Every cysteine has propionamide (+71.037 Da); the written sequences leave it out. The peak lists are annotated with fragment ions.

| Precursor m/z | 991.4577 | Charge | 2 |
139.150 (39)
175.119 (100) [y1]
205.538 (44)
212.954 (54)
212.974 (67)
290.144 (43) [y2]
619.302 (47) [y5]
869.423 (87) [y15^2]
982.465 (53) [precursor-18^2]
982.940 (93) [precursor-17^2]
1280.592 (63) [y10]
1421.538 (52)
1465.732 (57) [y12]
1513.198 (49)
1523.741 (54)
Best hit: DESQGGKEQYLQSIEDR 90%
Elemental formula: C81H128N24O34
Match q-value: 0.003
Observed mass: 1980.901 Da
Order taken from the database: D1-E2, S3-G5, G6-K7, E8-Q12, S13-E15

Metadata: The sample derives from Bos taurus. The sample: strain: German Holstein; material: kidney cortex and medulla; medium: total mixed ration, 15% crude protein. The proteins had been digested by trypsin. Which instrument? Q Exactive HF.